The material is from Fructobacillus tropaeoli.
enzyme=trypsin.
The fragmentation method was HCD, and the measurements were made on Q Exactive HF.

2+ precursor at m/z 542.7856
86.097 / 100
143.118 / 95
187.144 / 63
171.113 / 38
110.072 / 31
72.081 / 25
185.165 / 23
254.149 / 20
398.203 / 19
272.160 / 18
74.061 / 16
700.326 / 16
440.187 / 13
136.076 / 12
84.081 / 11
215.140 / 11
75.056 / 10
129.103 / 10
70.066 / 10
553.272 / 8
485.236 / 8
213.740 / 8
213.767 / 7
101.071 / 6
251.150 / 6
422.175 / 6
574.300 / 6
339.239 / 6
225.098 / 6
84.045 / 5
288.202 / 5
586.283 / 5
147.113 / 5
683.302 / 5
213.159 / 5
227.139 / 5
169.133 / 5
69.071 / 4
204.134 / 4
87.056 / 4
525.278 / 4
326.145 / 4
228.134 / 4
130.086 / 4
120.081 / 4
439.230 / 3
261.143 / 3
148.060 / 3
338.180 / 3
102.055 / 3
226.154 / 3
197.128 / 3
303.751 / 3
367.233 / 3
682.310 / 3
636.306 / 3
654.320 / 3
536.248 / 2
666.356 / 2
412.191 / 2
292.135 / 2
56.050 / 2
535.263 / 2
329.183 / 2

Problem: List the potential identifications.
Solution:
* GITINTSHIE (99%)

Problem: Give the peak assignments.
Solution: immonium T at 74.061, immonium E-18 at 84.045, immonium L/I at 86.097, immonium N at 87.056, immonium E at 102.055, immonium H at 110.072, a2 at 143.118, y1 at 148.060, b2 at 171.113, internal IT-28 at 187.144, internal IT-18 at 197.128, internal IT at 215.140, internal SH at 225.098, internal IN at 228.134, internal HI at 251.150, b3-18 at 254.149, y2 at 261.143, b3 at 272.160, internal TSH at 326.145, internal TIN at 329.183, internal SHI at 338.180, b4-18 at 367.233, y3 at 398.203, internal TSHI at 439.230, internal NTSH at 440.187, y4 at 485.236, y5 at 586.283, y6-18 at 682.310, y6-17 at 683.302, y6 at 700.326

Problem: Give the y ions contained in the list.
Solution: y1, y2, y3, y4, y5 and y6.

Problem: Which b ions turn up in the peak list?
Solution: b2 and b3.

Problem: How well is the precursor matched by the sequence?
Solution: Calc. m/z 542.7853, error +0.6 ppm.

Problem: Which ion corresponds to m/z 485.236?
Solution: The peak at m/z 485.236 comes from y4, that is, the last 4 residues (SHIE), charge 1+.